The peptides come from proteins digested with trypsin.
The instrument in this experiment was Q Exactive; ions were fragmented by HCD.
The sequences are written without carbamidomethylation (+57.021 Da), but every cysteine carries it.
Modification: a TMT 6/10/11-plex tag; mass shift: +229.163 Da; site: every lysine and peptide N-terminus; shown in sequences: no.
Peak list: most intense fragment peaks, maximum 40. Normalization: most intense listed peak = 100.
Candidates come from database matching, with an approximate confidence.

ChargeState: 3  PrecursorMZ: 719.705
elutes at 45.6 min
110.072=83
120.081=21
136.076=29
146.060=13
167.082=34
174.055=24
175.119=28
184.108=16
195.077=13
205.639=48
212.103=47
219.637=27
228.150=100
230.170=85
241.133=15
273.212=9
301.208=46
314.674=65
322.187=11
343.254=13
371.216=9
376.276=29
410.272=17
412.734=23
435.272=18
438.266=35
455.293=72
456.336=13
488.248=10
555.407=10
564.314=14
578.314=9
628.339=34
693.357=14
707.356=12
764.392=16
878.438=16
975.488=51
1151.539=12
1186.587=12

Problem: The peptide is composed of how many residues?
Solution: 16 residues in total.

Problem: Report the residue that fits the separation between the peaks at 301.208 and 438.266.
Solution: The gap amounts to 137.058; the matching residue is histidine (H) at residue mass 137.059.

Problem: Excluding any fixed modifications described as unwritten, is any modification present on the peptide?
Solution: Yes, the following: oxidation to kynurenine on W3.

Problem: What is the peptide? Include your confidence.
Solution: {"AHW(kyn)LTEPNPNAEELFR": "90%"}

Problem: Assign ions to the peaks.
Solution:
imm H 110.072
imm F 120.081
y1 175.119
internal PN-CO 184.108
internal PN 212.103
b2^2 219.637
tag ion 230.170
a1 273.212
b1 301.208
b3^2 314.674
y2 322.187
b4^2 371.216
a2 410.272
b5-H2O^2 412.734
y3 435.272
b2 438.266
y8^2 488.248
y4 564.314
b3 628.339
y5 693.357
y6 764.392
y7 878.438
y8 975.488
y10 1186.587

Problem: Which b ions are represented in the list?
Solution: b1, b2, b3 and b4.

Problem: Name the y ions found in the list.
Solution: y1, y2, y3, y4, y5, y6, y7, y8 and y10.